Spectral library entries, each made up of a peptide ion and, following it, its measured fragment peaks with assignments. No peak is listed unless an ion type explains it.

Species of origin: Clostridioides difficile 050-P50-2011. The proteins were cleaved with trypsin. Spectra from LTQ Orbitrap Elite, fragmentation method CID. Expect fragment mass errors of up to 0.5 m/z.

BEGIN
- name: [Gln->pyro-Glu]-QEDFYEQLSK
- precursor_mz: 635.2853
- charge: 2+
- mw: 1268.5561
234.13 77 = y(2)
347.25 57 = y(3)
356.20 99 = b(3)
475.22 607 = y(4)
503.13 470 = b(4)
504.27 73 = b(4) 13C
515.37 103 = y(8)^2
586.33 54 = y(5)-H2O
587.22 58 = y(5)-NH3
604.31 757 = y(5)
605.34 115 = y(5) 13C
626.41 225 = precursor-H2O^2
666.29 363 = b(5)
667.27 70 = b(5) 13C
749.46 80 = y(6)-H2O
767.40 999 = y(6)
768.37 206 = y(6) 13C
795.39 181 = b(6)
923.31 65 = b(7)
1036.42 302 = b(8)
1037.49 75 = b(8) 13C
1123.44 137 = b(9)
1124.46 50 = b(9) 13C
END
Est. probability: 0.99